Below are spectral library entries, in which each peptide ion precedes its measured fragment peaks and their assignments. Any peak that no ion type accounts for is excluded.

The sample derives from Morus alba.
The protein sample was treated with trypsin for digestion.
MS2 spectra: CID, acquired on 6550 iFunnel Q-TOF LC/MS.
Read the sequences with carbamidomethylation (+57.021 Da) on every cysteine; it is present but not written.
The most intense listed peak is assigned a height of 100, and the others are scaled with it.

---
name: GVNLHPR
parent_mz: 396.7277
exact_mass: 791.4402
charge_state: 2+
mz_array: [86.0940, 87.0537, 110.0708, 129.1019, 255.1435, 261.6579, 271.1400, 272.1679, 318.6818, 384.2296, 388.2067, 409.2315, 521.2814, 522.3145, 636.3547, 735.4159]
intensity_array: [39, 27, 21, 75, 21, 16, 73, 53, 36, 17, 40, 58, 45, 47, 100, 9]
label: ["L/I immonium", "N immonium", "H immonium", "a2", "y2-NH3", "y4^2", "b3", "y2", "y5^2", "b4", "prec-NH3^2", "y3", "b5", "y4", "y5", "y6"]
Confidence: 98%

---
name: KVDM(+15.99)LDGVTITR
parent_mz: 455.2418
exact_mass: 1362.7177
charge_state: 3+
mz_array: [72.0811, 86.0954, 88.0395, 175.1200, 228.1658, 236.6408, 245.6492, 276.1637, 389.2465, 449.2471, 490.2995, 603.3060, 646.3794, 775.3615, 856.4220, 874.4467]
intensity_array: [100, 66, 10, 15, 15, 11, 52, 44, 29, 14, 67, 20, 12, 41, 12, 20]
label: ["V immonium", "L/I immonium", "D immonium", "y1", "b2", "y4-H2O^2", "y4^2", "y2", "y3", "prec-H2O^3", "y4", "b5", "y6", "b7", "b8-H2O", "b8"]
Confidence: 90%